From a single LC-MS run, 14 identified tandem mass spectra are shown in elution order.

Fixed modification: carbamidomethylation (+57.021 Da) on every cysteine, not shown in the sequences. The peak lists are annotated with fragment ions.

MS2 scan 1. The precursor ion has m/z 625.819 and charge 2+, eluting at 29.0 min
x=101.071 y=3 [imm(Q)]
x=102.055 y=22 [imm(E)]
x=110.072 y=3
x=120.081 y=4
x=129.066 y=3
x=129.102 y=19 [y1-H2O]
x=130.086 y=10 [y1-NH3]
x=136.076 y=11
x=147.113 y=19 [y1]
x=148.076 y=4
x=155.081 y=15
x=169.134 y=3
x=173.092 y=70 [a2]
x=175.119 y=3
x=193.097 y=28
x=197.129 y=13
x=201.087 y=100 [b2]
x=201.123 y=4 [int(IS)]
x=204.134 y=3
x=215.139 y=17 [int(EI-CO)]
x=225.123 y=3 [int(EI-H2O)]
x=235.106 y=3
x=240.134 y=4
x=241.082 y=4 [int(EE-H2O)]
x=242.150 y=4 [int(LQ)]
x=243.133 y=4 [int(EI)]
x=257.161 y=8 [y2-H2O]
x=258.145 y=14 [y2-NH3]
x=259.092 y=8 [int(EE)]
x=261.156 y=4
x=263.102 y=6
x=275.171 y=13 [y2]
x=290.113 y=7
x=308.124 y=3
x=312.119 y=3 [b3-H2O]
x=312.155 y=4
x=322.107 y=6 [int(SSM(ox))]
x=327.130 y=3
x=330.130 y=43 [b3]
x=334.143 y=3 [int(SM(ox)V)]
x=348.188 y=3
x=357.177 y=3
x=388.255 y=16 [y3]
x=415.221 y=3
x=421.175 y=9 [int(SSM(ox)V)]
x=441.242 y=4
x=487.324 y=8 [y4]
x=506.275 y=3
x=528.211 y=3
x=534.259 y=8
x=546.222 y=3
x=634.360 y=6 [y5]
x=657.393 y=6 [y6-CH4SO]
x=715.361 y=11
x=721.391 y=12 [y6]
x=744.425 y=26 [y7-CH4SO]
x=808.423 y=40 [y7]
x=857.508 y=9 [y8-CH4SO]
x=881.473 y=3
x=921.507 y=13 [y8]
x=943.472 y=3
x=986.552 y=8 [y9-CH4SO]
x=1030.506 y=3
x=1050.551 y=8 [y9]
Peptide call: AEEISSM(ox)VLQK
Match confidence: almost certain
PTMs: oxidation on M7; Theoretical neutral mass: 1249.6224 Da; Matched intensity: 76%; Cleavages seen: 9 of 10; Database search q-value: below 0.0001; Protein: Protein heat shock protein Hsp70 (HSP70A, B7FQ84); Position in protein: 118-128

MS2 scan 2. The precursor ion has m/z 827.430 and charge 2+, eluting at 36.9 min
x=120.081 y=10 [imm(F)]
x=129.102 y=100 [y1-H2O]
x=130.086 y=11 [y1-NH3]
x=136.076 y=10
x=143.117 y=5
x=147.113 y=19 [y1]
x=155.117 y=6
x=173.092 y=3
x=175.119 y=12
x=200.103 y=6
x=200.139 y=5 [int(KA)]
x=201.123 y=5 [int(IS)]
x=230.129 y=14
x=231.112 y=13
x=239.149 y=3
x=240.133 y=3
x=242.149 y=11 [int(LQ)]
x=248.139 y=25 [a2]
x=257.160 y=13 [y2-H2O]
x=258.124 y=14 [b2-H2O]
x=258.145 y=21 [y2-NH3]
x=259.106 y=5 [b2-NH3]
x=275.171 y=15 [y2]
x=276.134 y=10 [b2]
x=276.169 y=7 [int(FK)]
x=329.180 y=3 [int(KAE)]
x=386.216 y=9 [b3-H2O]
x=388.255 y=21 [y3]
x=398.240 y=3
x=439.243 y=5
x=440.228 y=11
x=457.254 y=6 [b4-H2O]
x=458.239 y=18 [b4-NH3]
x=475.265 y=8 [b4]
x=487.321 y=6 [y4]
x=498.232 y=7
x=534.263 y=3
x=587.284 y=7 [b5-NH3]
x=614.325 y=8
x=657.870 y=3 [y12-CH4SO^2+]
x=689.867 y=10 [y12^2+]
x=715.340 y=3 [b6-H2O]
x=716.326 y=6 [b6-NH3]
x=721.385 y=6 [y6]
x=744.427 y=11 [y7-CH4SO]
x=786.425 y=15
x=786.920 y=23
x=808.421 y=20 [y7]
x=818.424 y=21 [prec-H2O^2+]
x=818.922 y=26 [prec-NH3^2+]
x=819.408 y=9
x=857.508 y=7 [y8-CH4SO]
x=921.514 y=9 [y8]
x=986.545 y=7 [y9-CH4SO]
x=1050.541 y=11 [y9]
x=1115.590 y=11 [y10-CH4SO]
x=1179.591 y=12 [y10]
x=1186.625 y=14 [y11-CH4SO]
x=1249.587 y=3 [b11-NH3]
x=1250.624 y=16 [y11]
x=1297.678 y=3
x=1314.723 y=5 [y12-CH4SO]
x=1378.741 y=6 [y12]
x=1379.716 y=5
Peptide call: QFKAEEISSM(ox)VLQK
Match confidence: almost certain
PTMs: oxidation on M10; Theoretical neutral mass: 1652.8444 Da; Matched intensity: 77%; Cleavages seen: 11 of 13; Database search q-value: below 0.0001; Protein: Protein heat shock protein Hsp70 (HSP70A, B7FQ84); Position in protein: 115-128

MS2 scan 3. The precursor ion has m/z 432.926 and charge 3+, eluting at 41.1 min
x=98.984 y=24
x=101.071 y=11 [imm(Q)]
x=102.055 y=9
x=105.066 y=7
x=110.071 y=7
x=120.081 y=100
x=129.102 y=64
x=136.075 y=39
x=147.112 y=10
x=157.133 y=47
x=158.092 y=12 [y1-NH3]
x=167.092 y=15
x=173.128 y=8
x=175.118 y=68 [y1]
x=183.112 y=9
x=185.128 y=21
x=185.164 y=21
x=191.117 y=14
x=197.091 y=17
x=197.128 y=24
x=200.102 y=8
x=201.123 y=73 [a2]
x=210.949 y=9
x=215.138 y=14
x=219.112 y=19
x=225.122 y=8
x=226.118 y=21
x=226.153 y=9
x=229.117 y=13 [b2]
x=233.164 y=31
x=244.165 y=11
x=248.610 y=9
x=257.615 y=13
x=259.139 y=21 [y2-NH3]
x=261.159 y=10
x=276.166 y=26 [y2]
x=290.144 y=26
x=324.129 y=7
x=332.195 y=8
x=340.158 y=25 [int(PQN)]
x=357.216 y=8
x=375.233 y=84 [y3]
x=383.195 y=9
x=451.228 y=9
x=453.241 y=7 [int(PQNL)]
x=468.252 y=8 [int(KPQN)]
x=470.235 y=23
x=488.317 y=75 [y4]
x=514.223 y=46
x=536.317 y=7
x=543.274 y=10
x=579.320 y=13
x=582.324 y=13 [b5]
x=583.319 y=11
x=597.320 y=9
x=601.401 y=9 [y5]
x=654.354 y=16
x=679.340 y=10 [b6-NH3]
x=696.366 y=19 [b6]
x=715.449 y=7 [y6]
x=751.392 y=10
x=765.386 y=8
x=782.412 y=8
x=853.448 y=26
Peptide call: DLKPQNLLVTR
Match confidence: almost certain
PTMs: none; Theoretical neutral mass: 1295.7561 Da; Matched intensity: 36%; Cleavages seen: 7 of 10; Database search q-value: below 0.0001; Protein: Cyclin-dependent kinase 2 homolog (CDKA2, B7GDW6); Position in protein: 130-140

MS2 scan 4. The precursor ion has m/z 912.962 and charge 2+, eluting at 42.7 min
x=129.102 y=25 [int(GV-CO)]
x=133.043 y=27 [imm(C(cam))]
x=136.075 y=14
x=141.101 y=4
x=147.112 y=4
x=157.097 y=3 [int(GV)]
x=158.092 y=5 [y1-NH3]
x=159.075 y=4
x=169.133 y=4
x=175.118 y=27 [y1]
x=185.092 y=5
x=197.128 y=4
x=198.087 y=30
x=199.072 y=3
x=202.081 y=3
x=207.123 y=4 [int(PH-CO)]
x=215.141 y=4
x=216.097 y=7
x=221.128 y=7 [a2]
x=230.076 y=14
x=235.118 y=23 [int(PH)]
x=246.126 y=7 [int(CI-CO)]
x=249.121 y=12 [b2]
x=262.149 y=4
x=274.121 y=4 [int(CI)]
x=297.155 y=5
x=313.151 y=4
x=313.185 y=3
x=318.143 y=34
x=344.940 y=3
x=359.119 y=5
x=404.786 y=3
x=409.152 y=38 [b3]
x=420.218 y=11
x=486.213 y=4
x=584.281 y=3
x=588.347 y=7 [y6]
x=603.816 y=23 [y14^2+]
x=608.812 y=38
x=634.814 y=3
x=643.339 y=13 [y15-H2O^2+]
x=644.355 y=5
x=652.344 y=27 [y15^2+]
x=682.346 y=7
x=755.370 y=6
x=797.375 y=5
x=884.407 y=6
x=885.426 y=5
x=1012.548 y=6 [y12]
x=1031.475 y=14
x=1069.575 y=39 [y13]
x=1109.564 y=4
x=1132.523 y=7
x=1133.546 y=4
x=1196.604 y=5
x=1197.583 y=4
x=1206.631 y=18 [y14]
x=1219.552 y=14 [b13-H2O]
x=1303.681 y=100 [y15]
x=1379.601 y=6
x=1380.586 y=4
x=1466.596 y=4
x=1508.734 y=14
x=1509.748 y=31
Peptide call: TFCIPHGGGGPGVGSIGVR
Match confidence: highly likely
PTMs: only the fixed ones; Theoretical neutral mass: 1823.9101 Da; Matched intensity: 55%; Cleavages seen: 8 of 18; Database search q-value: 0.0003; Protein: Glycine cleavage system P protein (GDCP, B7G5Z8); Position in protein: 736-754

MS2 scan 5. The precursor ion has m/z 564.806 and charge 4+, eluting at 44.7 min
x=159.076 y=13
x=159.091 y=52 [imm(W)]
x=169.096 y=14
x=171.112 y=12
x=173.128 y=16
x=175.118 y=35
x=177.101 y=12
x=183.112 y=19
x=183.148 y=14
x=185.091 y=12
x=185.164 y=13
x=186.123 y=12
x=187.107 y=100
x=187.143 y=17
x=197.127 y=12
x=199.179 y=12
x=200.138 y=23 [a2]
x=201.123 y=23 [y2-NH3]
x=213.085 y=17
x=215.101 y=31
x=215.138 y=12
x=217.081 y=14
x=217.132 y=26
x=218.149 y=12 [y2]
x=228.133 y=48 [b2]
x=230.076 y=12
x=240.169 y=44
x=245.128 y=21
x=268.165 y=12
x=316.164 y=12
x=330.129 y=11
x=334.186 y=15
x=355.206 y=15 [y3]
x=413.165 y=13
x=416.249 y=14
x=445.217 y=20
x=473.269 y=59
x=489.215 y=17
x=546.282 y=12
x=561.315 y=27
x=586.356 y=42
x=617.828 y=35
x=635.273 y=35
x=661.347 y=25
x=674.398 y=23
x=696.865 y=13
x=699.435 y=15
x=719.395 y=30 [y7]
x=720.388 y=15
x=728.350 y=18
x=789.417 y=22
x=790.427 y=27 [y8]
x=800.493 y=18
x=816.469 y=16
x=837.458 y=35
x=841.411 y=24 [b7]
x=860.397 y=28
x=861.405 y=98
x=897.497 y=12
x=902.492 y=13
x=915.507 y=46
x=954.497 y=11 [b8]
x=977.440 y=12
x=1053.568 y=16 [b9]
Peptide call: LNENRVDIVINWAGGLHHAK
Match confidence: highly likely
PTMs: none; Theoretical neutral mass: 2255.1923 Da; Matched intensity: 19%; Cleavages seen: 8 of 19; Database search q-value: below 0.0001; Protein: Histone deacetylase (PHATRDRAFT_51026, B7G263); Position in protein: 120-139

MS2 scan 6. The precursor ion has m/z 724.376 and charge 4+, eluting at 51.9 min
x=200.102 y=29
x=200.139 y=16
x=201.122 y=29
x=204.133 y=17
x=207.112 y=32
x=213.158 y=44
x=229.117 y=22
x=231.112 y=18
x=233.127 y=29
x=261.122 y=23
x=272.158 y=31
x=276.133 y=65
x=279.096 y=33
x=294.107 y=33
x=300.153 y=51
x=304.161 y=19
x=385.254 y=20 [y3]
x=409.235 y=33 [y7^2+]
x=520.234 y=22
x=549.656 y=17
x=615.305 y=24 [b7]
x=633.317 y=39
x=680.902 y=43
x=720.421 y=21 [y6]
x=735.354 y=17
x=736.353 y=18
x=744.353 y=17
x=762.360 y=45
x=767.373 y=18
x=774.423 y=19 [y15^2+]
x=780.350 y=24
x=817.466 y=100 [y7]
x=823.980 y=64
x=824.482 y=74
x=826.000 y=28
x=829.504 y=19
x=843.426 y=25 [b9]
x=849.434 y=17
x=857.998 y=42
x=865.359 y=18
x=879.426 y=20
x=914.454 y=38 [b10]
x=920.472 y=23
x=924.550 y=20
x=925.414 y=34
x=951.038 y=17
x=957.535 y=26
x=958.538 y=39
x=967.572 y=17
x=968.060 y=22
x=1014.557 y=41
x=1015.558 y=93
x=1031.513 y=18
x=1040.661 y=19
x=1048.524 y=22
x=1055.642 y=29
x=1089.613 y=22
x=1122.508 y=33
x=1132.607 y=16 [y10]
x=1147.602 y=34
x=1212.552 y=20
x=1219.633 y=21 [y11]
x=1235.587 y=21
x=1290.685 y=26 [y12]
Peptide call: KESAGAALDAYQAASGIASSDLPPTHPIR
Match confidence: highly likely
PTMs: none; Theoretical neutral mass: 2893.4570 Da; Matched intensity: 18%; Cleavages seen: 10 of 28; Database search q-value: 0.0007; Protein: 14-3-3 domain-containing protein (PTTT1_LOCUS22223, A0A8J9X2B9); Position in protein: 137-165

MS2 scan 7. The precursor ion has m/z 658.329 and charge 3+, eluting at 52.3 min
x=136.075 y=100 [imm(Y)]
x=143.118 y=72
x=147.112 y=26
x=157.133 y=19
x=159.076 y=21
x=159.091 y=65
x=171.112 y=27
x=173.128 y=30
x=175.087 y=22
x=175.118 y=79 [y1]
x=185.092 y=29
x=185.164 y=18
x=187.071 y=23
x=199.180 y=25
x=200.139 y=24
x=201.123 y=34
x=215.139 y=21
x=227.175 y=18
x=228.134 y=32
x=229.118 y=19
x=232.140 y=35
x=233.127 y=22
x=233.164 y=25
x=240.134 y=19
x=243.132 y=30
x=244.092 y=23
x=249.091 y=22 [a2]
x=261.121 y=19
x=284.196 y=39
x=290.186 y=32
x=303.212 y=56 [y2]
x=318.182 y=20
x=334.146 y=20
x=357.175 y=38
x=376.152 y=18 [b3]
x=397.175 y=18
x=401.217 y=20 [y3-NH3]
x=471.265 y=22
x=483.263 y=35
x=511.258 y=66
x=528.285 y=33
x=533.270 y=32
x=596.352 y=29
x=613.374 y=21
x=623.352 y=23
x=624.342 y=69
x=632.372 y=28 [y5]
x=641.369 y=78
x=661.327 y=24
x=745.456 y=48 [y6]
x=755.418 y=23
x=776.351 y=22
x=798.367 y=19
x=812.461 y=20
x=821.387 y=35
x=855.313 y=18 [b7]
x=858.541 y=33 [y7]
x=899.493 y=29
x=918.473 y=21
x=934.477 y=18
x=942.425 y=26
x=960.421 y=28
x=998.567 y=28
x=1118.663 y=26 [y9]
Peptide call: M(ox)EVSYDNPYILLTDKR
Match confidence: highly likely
PTMs: oxidation on M1; Theoretical neutral mass: 1971.9612 Da; Matched intensity: 22%; Cleavages seen: 7 of 15; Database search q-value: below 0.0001; Protein: Chaperonin GroEL, chloroplastic (groEL, A0T0H6); Position in protein: 210-225

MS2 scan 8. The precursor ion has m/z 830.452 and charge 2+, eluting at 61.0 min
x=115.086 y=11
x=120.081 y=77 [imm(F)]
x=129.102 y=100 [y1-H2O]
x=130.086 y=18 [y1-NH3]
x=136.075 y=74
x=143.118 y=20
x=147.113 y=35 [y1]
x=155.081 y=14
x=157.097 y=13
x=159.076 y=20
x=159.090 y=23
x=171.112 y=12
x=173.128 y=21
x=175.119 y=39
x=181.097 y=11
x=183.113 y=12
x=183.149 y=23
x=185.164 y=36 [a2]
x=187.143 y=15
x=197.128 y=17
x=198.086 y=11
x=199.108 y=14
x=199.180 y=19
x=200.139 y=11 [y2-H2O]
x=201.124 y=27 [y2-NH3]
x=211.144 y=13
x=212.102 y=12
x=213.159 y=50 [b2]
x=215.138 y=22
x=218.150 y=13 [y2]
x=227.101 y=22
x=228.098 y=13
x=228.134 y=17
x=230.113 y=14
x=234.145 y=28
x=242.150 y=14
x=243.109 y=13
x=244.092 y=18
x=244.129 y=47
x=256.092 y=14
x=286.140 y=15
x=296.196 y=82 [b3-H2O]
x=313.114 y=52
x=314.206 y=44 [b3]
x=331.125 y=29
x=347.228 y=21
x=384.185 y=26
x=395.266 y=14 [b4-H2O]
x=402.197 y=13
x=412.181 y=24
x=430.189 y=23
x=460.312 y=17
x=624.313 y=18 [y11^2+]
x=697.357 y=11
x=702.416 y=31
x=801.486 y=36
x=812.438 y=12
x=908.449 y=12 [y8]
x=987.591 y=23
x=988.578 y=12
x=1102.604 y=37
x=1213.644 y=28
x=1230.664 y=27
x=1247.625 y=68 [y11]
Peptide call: VLTVPELTQQAFDAK
Match confidence: highly likely
PTMs: none; Theoretical neutral mass: 1658.8879 Da; Matched intensity: 37%; Cleavages seen: 6 of 14; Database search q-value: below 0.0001

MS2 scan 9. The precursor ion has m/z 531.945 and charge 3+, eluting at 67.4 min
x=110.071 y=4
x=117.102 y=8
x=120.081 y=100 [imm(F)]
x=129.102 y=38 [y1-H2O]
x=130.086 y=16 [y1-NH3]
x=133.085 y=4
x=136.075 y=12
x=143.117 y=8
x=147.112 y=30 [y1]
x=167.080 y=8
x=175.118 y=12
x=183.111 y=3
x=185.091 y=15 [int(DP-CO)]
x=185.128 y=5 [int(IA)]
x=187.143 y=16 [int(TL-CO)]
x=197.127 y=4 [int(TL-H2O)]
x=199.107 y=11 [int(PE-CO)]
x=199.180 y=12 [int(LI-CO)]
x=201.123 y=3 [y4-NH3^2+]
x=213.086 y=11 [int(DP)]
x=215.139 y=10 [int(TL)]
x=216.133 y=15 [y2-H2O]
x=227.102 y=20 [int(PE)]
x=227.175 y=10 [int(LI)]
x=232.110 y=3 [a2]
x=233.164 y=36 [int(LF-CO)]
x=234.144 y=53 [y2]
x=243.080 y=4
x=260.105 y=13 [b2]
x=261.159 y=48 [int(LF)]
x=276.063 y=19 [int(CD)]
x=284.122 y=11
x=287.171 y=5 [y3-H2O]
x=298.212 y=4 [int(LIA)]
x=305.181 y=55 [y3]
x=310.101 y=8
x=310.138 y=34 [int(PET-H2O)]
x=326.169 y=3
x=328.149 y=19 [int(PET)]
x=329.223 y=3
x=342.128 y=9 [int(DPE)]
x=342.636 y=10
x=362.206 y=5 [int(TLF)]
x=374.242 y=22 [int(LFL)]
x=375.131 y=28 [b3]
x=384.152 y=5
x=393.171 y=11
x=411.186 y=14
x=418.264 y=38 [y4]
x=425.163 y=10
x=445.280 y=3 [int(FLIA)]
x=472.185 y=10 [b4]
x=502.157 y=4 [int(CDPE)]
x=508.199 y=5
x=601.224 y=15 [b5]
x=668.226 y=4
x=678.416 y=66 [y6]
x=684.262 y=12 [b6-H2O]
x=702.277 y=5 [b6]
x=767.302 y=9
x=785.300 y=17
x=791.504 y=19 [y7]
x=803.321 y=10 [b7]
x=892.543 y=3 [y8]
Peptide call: VCDPETTLFLIASK
Match confidence: almost certain
PTMs: only the fixed ones; Theoretical neutral mass: 1592.8120 Da; Matched intensity: 83%; Cleavages seen: 11 of 13; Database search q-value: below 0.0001; Protein: Glucose-6-phosphate isomerase (PTTT1_LOCUS37116, A0A8J9X7F0); Position in protein: 193-206

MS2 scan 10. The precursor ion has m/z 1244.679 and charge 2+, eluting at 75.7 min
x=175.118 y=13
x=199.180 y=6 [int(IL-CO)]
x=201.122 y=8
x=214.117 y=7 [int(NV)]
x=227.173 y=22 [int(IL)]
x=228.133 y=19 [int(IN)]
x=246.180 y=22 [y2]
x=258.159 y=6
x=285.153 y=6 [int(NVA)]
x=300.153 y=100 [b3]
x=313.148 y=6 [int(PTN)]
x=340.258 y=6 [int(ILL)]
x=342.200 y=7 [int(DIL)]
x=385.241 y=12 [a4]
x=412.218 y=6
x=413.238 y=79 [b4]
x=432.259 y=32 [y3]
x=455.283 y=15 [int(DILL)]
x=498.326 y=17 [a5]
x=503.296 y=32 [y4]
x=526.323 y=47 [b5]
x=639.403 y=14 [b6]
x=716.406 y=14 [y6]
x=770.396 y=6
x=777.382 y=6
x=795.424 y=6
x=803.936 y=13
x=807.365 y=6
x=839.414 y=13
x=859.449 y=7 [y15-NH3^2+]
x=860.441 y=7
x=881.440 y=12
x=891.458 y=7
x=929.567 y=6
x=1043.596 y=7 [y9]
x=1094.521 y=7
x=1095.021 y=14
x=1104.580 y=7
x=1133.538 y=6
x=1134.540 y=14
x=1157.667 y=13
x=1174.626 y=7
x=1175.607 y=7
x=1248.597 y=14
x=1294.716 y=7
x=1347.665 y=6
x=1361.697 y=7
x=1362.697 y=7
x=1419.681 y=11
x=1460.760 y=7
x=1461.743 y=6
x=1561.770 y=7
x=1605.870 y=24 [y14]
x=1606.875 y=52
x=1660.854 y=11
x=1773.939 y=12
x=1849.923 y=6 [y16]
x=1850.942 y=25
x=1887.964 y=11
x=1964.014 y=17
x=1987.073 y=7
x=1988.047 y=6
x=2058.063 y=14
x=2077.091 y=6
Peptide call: ADILLLDEPTNHLDVINVAWVK
Match confidence: highly likely
PTMs: none; Theoretical neutral mass: 2487.3373 Da; Matched intensity: 55%; Cleavages seen: 10 of 21; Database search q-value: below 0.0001; Protein: ABC transporter domain-containing protein (PHATRDRAFT_27838, B7G0T6); Position in protein: 549-570

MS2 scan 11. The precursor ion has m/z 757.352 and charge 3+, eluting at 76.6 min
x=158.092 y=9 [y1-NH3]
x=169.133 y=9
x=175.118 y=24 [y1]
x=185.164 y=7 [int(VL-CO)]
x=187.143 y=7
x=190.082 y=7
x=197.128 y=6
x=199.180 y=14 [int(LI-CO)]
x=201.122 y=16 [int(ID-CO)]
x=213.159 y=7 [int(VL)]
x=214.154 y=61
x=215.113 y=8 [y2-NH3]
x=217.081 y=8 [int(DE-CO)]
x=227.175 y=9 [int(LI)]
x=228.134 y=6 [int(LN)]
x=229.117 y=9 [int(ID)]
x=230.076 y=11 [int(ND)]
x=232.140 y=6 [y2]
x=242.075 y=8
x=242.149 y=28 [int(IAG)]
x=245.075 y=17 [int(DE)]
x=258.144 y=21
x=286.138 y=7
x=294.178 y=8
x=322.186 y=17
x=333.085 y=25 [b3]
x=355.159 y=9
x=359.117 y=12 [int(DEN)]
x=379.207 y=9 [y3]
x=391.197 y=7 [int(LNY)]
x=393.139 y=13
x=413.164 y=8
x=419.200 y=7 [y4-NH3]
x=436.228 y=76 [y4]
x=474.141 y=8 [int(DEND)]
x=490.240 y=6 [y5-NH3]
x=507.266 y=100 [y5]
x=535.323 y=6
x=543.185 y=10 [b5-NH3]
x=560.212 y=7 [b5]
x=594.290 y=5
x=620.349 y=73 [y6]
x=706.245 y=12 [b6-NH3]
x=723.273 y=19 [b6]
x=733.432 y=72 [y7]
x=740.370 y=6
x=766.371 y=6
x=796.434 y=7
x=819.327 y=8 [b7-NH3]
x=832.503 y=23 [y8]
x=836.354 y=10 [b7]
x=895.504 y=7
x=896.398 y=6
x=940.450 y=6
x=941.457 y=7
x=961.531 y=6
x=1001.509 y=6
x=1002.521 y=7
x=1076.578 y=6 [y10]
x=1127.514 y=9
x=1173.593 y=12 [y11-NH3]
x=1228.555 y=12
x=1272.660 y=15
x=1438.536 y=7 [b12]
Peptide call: DGCLNYIDENDEVLIAGFGR
Match confidence: almost certain
PTMs: only the fixed ones; Theoretical neutral mass: 2269.0321 Da; Matched intensity: 70%; Cleavages seen: 13 of 19; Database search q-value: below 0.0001; Protein: 40S ribosomal protein S23 (PTTT1_LOCUS29225, A0A8J9S7H6); Position in protein: 88-107

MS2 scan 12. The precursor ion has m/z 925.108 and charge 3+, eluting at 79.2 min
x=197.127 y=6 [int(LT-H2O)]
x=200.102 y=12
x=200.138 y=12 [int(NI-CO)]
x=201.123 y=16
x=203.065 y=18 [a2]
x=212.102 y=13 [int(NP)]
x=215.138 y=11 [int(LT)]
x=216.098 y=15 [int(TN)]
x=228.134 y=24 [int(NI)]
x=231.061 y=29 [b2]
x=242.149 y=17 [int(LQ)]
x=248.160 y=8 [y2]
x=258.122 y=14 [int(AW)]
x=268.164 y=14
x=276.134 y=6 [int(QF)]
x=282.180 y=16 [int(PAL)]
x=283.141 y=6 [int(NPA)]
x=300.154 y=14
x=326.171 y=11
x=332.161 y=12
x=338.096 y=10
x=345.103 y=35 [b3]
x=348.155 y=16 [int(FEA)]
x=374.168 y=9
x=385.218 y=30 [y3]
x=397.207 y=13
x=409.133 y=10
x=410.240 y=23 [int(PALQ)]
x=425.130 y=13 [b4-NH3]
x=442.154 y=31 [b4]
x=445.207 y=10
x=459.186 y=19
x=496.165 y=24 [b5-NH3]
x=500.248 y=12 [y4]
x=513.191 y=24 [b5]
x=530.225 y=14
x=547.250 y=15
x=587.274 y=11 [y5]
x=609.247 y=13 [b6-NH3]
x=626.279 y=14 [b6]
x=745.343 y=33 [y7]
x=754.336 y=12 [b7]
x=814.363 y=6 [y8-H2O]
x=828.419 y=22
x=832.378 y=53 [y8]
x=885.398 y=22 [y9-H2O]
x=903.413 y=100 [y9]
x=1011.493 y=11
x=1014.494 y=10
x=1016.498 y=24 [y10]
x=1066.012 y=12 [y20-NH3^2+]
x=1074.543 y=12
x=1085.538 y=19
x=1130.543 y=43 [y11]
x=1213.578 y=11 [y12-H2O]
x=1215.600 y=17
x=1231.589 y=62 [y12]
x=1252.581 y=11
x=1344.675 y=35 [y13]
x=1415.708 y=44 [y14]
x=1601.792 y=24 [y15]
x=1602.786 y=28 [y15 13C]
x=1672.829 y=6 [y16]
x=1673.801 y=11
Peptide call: DDNPALQFEAAWALTNIASGTSDHTK
Match confidence: almost certain
PTMs: none; Theoretical neutral mass: 2772.2991 Da; Matched intensity: 77%; Cleavages seen: 20 of 25; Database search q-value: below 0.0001; Protein: Importin subunit alpha (PHATRDRAFT_29174, B7G5I4); Position in protein: 141-166

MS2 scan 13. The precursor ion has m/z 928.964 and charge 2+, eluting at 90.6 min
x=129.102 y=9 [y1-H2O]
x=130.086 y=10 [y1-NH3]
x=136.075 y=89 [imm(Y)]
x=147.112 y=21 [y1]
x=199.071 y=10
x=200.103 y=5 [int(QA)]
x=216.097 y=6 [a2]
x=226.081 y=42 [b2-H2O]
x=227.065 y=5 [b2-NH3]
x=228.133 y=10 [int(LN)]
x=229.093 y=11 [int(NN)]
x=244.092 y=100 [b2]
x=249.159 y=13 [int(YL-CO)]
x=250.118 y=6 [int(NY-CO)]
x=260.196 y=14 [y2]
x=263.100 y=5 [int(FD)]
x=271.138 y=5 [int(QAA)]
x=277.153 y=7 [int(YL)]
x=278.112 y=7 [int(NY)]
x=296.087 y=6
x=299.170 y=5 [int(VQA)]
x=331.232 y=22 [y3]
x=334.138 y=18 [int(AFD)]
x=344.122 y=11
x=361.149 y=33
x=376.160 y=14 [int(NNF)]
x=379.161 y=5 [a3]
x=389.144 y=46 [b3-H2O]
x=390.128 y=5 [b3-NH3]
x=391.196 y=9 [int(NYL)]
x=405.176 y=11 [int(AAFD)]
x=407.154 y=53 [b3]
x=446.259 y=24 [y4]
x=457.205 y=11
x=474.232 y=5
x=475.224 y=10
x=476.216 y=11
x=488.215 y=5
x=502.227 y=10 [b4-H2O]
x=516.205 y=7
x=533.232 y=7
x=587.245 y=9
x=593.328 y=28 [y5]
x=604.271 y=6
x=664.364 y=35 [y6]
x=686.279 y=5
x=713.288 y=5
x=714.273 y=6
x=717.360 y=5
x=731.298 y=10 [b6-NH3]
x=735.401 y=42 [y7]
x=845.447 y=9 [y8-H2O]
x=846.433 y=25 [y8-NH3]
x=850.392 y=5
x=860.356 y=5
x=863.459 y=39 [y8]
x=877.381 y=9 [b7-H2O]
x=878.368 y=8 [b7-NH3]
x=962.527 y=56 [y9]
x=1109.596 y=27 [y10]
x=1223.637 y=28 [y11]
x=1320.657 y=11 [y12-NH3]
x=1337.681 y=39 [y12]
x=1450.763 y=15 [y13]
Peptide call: ENYLNNFVQAAFDAIK
Match confidence: almost certain
PTMs: none; Theoretical neutral mass: 1855.9105 Da; Matched intensity: 86%; Cleavages seen: 14 of 15; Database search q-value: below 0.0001; Protein: UDP-Glucose-Pyrophosphorylase/Phosphoglucomutase (UGP/PGM, B7GE51); Position in protein: 501-516

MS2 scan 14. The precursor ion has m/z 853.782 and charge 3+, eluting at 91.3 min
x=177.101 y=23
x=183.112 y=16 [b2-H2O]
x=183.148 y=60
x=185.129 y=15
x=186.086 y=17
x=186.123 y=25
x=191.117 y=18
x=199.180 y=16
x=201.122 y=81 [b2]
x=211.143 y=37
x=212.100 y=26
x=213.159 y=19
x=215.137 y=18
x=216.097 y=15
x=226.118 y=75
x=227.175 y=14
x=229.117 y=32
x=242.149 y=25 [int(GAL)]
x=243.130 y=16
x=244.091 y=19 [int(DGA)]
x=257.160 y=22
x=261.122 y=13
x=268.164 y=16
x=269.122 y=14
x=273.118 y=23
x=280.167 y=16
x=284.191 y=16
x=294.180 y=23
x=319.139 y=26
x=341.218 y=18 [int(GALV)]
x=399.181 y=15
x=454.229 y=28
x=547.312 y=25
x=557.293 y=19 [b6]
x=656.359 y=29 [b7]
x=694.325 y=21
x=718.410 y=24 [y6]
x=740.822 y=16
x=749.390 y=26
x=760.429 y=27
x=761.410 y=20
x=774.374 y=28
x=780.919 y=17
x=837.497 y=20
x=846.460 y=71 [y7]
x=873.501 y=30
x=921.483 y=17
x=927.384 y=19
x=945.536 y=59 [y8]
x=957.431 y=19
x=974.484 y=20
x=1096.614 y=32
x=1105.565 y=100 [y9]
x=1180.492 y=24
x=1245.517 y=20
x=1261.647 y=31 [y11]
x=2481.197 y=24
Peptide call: VTDGALVVVDTIDGVCVQTETVLR
Match confidence: highly likely
PTMs: only the fixed ones; Theoretical neutral mass: 2558.3262 Da; Matched intensity: 32%; Cleavages seen: 8 of 23; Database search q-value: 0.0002; Protein: Tr-type G domain-containing protein (PTTT1_LOCUS10886, A0A8J9X1A3); Position in protein: 29-52

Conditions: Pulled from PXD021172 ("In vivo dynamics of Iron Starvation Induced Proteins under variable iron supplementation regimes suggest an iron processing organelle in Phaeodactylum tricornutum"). Derived from Phaeodactylum tricornutum. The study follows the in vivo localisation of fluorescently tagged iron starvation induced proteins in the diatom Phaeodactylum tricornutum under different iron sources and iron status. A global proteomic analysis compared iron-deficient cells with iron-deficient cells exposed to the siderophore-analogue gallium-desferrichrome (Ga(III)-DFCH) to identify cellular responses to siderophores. The peptides come from proteins digested with trypsin. The instrument used was Q Exactive Plus.